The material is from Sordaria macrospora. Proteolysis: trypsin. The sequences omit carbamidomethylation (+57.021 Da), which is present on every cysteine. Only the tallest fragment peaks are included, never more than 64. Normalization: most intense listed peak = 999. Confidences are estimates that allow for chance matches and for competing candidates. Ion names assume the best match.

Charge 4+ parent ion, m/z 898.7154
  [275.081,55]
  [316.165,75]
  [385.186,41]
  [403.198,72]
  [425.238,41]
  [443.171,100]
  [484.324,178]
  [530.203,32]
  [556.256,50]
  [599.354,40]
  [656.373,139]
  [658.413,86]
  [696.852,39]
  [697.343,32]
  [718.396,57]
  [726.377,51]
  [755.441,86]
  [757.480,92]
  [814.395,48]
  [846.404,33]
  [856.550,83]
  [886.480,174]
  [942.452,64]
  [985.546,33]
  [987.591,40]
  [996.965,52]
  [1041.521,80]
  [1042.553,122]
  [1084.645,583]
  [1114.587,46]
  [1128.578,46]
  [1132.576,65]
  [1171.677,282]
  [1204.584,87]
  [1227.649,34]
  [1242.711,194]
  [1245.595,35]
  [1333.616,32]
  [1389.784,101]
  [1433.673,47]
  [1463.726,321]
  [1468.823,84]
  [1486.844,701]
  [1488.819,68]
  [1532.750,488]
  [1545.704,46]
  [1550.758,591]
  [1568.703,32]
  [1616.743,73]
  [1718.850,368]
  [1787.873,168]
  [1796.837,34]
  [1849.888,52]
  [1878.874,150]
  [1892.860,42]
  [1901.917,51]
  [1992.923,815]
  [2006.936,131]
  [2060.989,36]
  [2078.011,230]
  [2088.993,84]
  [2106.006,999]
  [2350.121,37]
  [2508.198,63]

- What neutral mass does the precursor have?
  3590.832 Da, from (m/z − 1.00728) × 4.

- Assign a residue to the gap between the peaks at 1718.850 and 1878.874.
  Gap: 160.024 | Match: cysteine (C) with carbamidomethylation | Residue mass: 160.031

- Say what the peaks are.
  {"658.413": "y6", "757.480": "y7 +V", "856.550": "y8 +V", "987.591": "y9 +M", "1084.645": "y10 +P", "1171.677": "y11 +S", "1242.711": "y12 +A", "1389.784": "y13 +F", "1486.844": "y14 +P", "425.238": "b4", "718.396": "b6 +HR", "1132.576": "b10", "696.852": "b12(2+) +PY", "1463.726": "b13 +A", "1550.758": "b14 +S", "1718.850": "b16 +PA", "1878.874": "b17 +C", "1992.923": "b18 +N", "996.965": "b18(2+)", "2106.006": "b19 +L", "2350.121": "b21 +PF", "2508.198": "b23 +AS", "1468.823": "y14-H2O", "1532.750": "b14-H2O", "2088.993": "b19-NH3", "1245.595": "b23-H2O(2+)", "2078.011": "a19", "275.081": "int(CN)", "316.165": "int(PFA)", "403.198": "int(PFAS)", "443.171": "int(PACN)", "556.256": "int(PACNL)"}

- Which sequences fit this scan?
  VPIDHRPETSPYASPACNLPFASPMVVALDVLK
Estimated confidence: 99%

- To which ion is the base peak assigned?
  At m/z 2106.006: b19, corresponding to the first 19 residues (VPIDHRPETSPYASPACNL), charge 1+.

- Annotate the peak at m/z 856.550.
  The ion observed at m/z 856.550 is y8. It represents the last 8 residues (VVALDVLK), charge 1+.

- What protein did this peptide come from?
  Uncharacterized protein (SMACR_08204, A0A8S8ZES2), residues 32 to 64.

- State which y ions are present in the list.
  y6, y7, y8, y9, y10, y11, y12, y13 and y14.